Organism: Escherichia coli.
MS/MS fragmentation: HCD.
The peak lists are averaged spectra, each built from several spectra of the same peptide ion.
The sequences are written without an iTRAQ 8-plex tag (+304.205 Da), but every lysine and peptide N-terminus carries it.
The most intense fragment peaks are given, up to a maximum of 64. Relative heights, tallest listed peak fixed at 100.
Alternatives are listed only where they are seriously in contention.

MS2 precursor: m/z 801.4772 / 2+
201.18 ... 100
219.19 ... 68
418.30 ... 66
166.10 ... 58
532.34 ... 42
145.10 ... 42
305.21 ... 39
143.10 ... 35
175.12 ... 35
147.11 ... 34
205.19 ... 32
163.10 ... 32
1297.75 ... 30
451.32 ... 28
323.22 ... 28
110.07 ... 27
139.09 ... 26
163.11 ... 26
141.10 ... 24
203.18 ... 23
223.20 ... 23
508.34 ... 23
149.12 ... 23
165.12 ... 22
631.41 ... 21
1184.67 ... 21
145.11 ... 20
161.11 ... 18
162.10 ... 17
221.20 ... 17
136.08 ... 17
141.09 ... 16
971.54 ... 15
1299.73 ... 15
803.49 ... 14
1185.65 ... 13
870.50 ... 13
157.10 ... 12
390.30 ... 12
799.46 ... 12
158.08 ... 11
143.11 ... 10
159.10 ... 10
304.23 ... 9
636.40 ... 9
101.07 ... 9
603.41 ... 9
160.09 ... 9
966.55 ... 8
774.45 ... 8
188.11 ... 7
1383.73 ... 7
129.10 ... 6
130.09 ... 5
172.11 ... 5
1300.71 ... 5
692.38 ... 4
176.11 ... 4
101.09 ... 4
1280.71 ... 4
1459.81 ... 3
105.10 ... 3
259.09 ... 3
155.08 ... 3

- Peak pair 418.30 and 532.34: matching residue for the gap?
  Peak-to-peak difference 114.04; matches asparagine (N), residue mass 114.04.

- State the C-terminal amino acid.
  K = lysine.

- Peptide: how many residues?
  Length: 9 residues.

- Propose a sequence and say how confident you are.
  INVTAYQGK
Chance of being right: 0.99

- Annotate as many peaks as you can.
  451.32: y1
508.34: y2
636.40: y3
799.46: y4
870.50: y5
971.54: y6
1184.67: y8
418.30: b1
532.34: b2
631.41: b3
803.49: b5
966.55: b6
390.30: a1
603.41: a3
101.07: imm. Q
136.08: imm. Y
305.21: cleaved tag
1185.65: y8+i

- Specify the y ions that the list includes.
  y1, y2, y3, y4, y5, y6 and y8.

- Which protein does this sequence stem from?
  Outer membrane lipoprotein DolP (dolP, P64596), residues 70 to 78.